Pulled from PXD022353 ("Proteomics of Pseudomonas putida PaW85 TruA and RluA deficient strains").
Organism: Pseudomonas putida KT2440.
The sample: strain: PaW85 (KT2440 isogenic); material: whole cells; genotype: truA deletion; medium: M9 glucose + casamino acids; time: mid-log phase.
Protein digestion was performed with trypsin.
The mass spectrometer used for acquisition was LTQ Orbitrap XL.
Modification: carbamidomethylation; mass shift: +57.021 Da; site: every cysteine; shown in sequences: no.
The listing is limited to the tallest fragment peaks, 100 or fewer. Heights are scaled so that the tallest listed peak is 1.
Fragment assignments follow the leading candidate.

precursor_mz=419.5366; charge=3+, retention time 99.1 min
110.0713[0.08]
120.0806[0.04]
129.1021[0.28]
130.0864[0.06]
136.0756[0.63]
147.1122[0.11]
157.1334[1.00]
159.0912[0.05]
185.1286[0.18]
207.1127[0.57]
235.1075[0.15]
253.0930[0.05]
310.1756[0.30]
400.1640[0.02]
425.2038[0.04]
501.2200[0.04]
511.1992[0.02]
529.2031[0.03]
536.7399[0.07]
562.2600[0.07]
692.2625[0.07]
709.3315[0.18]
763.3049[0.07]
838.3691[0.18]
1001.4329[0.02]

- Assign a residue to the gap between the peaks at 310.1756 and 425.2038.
  Gap 115.0282: aspartate (D), residue mass 115.0269.

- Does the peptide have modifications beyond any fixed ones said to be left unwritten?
  No.

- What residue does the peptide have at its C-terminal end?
  Lysine, written K.

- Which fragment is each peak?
  147.1122	y1+
310.1756	y2+
425.2038	y3+
562.2600	y4+
709.3315	y5+
838.3691	y6+
1001.4329	y7+
501.2200	y7++
536.7399	y8++
185.1286	b2+
129.1021	y1-H2O+
130.0864	y1-NH3+
157.1334	a2+
207.1127	internal AY-CO
235.1075	internal AY
253.0930	internal HD
529.2031	internal EFHD
110.0713	imm. H
120.0806	imm. F
136.0756	imm. Y

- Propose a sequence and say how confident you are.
  AIAYEFHDYK (0.99)

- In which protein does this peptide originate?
  Glutathione-dependent thiol reductase (yffB, Q88MP0), residues 25 to 34.